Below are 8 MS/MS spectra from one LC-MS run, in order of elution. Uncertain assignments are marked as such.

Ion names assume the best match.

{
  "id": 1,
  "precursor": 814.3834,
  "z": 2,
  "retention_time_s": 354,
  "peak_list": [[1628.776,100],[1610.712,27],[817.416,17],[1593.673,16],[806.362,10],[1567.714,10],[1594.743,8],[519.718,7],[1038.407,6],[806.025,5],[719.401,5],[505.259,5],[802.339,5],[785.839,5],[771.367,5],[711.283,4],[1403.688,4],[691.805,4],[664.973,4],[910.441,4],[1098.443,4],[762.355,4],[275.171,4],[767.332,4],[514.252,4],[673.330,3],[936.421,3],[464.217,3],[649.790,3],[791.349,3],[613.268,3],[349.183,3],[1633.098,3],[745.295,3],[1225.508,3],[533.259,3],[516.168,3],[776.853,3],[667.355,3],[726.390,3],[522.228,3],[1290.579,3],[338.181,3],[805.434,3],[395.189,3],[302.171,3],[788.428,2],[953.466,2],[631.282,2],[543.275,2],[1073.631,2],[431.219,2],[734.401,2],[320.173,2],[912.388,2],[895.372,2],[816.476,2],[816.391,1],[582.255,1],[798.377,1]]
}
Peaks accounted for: 711.283 = b6, 1403.688 = y11, 762.355 = y12-NH3 2+, 275.171 = y2, 1225.508 = b10, 1290.579 = y10, 338.181 = b3, 788.428 = y6, 320.173 = b3-H2O, 582.255 = b5
Peptide matches:
#1 SHLDEEEEQQKQK (0.90)
PTMs: none | Monoisotopic mass: 1626.7485 Da

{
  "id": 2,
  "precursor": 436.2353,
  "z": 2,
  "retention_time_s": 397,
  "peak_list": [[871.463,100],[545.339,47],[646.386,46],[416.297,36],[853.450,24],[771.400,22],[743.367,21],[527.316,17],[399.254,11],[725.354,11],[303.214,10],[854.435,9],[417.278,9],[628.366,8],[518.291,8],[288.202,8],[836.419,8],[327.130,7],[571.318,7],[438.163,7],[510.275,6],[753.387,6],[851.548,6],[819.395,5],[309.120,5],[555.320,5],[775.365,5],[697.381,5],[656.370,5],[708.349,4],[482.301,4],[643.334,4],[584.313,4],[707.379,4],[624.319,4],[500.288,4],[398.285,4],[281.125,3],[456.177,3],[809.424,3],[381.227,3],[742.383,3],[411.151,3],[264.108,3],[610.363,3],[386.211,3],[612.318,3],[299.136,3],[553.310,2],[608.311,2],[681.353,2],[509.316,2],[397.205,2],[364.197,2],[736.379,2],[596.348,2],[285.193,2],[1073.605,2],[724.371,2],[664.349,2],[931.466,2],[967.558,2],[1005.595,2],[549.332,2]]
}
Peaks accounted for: 871.463 = parent, 545.339 = y4, 646.386 = y5, 416.297 = y3, 725.354 = b6, 303.214 = y2, 628.366 = y5-H2O, 327.130 = b3, 438.163 = b4-H2O, 309.120 = b3-H2O, 398.285 = y3-H2O, 456.177 = b4, 299.136 = a3
Peptide matches:
#1 (-17.03)-QNTELRK (0.99)
PTMs: cyclisation to pyroglutamate on the N-terminus | Monoisotopic mass: 870.4559 Da

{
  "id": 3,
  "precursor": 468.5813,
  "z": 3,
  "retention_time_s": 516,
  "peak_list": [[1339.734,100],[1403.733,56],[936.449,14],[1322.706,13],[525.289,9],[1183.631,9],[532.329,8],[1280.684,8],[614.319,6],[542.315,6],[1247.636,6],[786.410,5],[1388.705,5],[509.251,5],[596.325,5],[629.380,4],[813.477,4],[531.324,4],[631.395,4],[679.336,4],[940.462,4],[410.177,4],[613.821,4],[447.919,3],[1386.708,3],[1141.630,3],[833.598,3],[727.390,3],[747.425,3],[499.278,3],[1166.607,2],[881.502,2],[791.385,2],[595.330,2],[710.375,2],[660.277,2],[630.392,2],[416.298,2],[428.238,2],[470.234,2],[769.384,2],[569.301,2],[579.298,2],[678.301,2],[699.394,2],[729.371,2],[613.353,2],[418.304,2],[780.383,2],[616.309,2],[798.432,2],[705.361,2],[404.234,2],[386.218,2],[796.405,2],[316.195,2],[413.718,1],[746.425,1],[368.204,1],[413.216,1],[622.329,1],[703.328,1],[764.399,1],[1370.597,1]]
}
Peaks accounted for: 1403.733 = parent, 525.289 = y4-NH3, 1183.631 = y10-CH4SO, 542.315 = y4, 1247.636 = y10, 596.325 = y5-NH3, 813.477 = y7, 727.390 = b6-CH4SO, 791.385 = b6, 428.238 = y3-NH3, 678.301 = b5, 613.353 = y5
Peptide matches:
#1 RWM(+15.99)TSLAPNRR (0.90)
PTMs: oxidation on M3 | Monoisotopic mass: 1402.7252 Da

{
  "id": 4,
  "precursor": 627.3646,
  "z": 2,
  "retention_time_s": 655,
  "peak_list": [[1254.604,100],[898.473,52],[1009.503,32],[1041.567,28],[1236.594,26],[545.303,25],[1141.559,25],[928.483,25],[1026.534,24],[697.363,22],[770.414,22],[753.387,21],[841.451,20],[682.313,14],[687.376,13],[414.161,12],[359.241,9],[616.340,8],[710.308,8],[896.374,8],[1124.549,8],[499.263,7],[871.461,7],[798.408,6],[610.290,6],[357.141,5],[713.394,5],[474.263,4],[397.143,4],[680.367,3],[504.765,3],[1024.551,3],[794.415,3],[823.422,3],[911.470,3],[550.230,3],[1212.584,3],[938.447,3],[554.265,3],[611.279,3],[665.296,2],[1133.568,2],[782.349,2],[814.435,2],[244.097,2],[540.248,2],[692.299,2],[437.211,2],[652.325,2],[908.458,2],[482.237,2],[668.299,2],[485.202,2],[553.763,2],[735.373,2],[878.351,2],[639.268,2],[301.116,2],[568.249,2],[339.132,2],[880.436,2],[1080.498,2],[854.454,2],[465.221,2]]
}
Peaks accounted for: 1041.567 = y10, 545.303 = b11-H2O 2+, 928.483 = y9, 499.263 = y4, 871.461 = y8, 713.394 = y6, 814.435 = y7, 482.237 = y4-NH3
Peptide matches:
#1 IVLGGTTIHNTK (0.99)
PTMs: none | Monoisotopic mass: 1252.7139 Da

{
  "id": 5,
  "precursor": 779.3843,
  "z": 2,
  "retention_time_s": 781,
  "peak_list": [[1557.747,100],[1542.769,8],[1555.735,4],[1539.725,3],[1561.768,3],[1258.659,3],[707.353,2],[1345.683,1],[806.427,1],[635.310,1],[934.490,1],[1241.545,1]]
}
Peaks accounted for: 1557.747 = parent, 635.310 = b5, 1241.545 = b10
Peptide matches:
#1 RSLYDQYGEEGLK (0.60)

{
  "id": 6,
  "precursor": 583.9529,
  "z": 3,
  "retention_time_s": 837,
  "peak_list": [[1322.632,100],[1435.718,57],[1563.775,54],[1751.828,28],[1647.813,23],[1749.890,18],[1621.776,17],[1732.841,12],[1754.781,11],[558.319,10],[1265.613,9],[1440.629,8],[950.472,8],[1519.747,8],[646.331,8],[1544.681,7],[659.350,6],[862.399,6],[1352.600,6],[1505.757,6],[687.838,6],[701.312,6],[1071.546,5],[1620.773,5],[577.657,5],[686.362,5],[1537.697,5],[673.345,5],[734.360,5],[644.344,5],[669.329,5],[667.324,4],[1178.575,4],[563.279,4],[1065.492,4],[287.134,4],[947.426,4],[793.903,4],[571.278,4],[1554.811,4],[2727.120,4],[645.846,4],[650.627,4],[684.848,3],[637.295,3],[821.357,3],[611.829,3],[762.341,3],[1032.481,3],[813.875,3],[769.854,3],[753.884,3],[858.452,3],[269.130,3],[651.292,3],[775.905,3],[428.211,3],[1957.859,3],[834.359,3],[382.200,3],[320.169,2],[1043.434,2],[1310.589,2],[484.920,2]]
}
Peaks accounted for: 1322.632 = y11, 1435.718 = y12, 1563.775 = y14, 1265.613 = y10, 950.472 = y7, 686.362 = y5, 669.329 = y5-NH3, 1178.575 = y9, 1065.492 = y8, 753.884 = y13 2+, 428.211 = b5
Peptide matches:
#1 GEGAIGSLDYTPEERR (0.99)
PTMs: none | Monoisotopic mass: 1748.8329 Da

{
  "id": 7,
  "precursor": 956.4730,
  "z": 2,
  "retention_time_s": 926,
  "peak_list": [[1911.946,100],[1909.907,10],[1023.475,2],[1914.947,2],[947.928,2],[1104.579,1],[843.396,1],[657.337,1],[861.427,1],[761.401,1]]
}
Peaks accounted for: 1911.946 = parent, 1023.475 = y8, 843.396 = y7-NH3, 761.401 = b6
Peptide matches:
#1 VIQC(+57.02)FIQYGNEEQRK (0.60)

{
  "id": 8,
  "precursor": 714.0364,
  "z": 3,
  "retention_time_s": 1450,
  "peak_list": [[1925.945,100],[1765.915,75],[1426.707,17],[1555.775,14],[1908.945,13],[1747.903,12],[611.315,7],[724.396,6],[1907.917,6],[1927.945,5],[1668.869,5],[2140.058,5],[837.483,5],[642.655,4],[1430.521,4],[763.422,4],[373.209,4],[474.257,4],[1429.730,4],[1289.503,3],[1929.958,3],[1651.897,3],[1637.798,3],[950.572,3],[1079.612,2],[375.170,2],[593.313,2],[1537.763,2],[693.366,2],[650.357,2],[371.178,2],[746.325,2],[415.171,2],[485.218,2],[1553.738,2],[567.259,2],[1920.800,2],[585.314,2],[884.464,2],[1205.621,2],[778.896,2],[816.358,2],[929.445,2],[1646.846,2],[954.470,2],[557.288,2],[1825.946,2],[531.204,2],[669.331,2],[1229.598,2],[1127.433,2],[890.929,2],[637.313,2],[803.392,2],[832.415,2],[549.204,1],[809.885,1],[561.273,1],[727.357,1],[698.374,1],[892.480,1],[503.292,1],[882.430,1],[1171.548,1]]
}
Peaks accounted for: 1925.945 = y16, 1765.915 = y15, 1555.775 = y13, 1747.903 = y15-H2O, 611.315 = y5, 724.396 = y6, 1907.917 = y16-H2O, 1668.869 = y14, 837.483 = y7, 642.655 = y16 3+, 373.209 = y3, 474.257 = y4, 950.572 = y8, 1079.612 = y9, 375.170 = b3, 1537.763 = y13-H2O, 371.178 = IC(+57.02)P internal, 485.218 = PLC(+57.02)N internal, 585.314 = b5, 954.470 = y16-H2O 2+, 531.204 = C(+57.02)PLC(+57.02) internal, 698.374 = y12 2+
Peptide matches:
#1 TIC(+57.02)PLC(+57.02)NTTELLLHTPEK (0.99)
PTMs: carbamidomethylation on C3 and carbamidomethylation on C6 | Monoisotopic mass: 2139.0704 Da

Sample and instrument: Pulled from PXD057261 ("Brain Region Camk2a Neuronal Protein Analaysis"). Organism: Mus musculus. Conditions of this sample: extract: BONCAT-labelled protein enrichment (DBCO beads). The proteins were cleaved with trypsin. The mass spectrometer was timsTOF Pro.